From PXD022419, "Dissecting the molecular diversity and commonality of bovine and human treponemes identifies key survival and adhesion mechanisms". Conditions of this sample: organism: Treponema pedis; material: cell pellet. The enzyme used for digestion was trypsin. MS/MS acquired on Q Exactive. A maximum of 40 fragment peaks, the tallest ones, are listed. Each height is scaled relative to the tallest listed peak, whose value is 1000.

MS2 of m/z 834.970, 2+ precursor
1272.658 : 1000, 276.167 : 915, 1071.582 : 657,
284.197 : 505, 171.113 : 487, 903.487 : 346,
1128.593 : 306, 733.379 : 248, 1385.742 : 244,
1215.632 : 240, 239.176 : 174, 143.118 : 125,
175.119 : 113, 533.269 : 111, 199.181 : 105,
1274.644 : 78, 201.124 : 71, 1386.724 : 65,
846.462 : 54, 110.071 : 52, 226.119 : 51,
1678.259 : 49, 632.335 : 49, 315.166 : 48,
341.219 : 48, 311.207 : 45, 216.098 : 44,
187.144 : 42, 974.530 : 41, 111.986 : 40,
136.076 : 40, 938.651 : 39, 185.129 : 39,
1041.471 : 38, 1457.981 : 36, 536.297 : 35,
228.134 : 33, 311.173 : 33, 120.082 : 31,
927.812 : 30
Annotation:
y14	1272.658
y2	276.167
y11	1071.582
b3	284.197
b2	171.113
y9	903.487
y12	1128.593
y7	733.379
y15	1385.742
y13	1215.632
a2	143.118
y1	175.119
y5	533.269
int. TV	201.124
y8	846.462
int. GPA	226.119
y6	632.335
int. IGSG	315.166
y10	974.530
int. AI	185.129
y11++	536.297
Proposed sequence: VAIIGSGPAGLTVAADTR [0.99]
Modified residues: none
Calculated monoisotopic mass: 1667.9206 Da
Share of listed intensity explained: 85%
Cleavages seen: 14 of 17
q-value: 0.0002
From protein: Oxidoreductase (gltA, S5ZM04)
Neutral mass: 1667.925 Da
Order not fixed by the main ion series: V1-A2, A14-D16